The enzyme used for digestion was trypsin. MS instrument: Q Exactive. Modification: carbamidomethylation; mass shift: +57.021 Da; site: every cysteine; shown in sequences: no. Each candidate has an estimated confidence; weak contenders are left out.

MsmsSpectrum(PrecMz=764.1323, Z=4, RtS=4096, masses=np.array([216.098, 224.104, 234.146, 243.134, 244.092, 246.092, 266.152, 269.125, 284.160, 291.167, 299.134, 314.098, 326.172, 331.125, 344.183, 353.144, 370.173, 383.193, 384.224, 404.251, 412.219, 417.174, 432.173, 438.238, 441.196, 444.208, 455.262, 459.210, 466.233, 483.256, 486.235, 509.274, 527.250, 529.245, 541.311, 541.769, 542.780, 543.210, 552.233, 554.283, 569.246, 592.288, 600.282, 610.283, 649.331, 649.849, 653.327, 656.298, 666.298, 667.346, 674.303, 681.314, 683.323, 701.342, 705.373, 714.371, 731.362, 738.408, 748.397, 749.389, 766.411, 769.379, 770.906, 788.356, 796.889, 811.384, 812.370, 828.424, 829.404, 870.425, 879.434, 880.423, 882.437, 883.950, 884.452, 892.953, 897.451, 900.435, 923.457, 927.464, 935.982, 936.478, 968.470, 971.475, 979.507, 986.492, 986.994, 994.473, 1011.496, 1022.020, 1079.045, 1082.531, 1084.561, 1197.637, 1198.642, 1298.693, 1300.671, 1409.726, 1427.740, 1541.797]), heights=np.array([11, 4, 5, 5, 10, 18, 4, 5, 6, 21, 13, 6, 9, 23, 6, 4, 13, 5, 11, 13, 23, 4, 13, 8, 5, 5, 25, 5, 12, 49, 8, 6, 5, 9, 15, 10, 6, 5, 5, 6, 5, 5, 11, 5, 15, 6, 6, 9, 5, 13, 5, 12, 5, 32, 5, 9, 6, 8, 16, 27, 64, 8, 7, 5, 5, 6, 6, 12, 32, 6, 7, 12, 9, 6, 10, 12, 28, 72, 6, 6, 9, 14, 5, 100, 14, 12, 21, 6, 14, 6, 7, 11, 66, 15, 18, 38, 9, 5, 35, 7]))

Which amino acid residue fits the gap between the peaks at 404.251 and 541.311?
The difference is 137.060, which corresponds to histidine (H), residue mass 137.059.

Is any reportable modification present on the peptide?
None to report.

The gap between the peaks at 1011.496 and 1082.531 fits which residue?
Taking the difference yields 71.035, in agreement with alanine (A), residue mass 71.037.

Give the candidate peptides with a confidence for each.
APSNLPSVMNATSQDIETLLAAQCHLGSK - firm

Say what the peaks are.
y9	971.475
y8	900.435
y10	1084.561
b8	766.411
b5	483.256
y12	1298.693
y13	1427.740
y6	701.342
y7	829.404
b9	897.451
b8-NH3	749.389
a5	455.262
SQD internal	331.125
PSNL internal	412.219
y18++ 13C	986.994
y3	291.167
MN internal	246.092
y11 13C	1198.642
b8-H2O	748.397
y5	541.311
y11	1197.637
b7-H2O	649.331
b10	1011.496
y17++ 13C	936.478
b7	667.346
y4	404.251
b4	370.173
PSN internal	299.134
TSQD internal	432.173
b9-NH3	880.423
y18++	986.492
y15++	828.424
b5-NH3	466.233
LAAQ internal	384.224
SQ internal	216.098
b11	1082.531
PSVMNA internal	600.282
y16-NH3++ 13C	884.452
QD internal	244.092
PSVMN internal	529.245
y8-H2O	882.437
IET-H2O internal	326.172
y17++	935.982
y13++	714.371
y9++	486.235
y20++	1079.045
y14++	770.906
b9-H2O	879.434
y19++	1022.020
y12++	649.849
y7-H2O	811.384
b10-NH3	994.473
y7-NH3	812.370
y16-NH3++	883.950
y10++	542.780
PSV internal	284.160
PSNLP internal	509.274
IET internal	344.183
y17-NH3++	927.464
SQDI internal	444.208
y13-H2O++	705.373
y13-H2O	1409.726
DIET internal	459.210
y2	234.146
IE internal	243.134
y6-H2O	683.323
b4-NH3	353.144
PSV-H2O internal	266.152

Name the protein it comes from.
Small ribosomal subunit protein uS2 (RPS0, A0A2H3HG08, Gibberella zeae), residues 2 to 30.

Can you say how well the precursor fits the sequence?
The error is +1.4 ppm, given a calculated m/z of 764.1312.

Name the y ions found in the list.
y2, y3, y4, y5, y6, y7, y8, y9, y10, y11, y12, y13, y14, y15, y17, y18, y19 and y20.